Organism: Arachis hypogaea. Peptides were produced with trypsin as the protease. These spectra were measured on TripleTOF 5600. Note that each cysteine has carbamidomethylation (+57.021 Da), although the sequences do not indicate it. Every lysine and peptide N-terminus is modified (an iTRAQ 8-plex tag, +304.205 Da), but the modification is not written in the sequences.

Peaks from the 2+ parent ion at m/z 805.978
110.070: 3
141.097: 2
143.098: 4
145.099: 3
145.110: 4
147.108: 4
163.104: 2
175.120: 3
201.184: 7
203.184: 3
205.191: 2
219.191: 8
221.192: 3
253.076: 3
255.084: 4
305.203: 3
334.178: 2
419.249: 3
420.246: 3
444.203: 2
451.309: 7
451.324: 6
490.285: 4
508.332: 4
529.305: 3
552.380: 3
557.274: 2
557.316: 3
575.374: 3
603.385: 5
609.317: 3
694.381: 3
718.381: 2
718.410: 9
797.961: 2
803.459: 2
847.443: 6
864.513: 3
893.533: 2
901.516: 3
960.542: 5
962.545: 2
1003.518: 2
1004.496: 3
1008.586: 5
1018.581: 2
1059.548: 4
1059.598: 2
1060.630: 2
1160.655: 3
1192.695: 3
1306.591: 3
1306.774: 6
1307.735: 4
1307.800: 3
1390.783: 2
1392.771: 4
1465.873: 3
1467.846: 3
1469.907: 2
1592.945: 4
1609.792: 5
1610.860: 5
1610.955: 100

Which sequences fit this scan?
{"NAIDELVTK": "99%"}

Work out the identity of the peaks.
419.249 → b1
451.324 → y1
490.285 → b2
575.374 → a3
603.385 → b3
718.410 → b4
847.443 → b5
960.542 → b6
1008.586 → y6
1059.598 → b7
1160.655 → b8
1192.695 → y8
1610.955 → prec

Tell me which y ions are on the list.
y1, y6 and y8.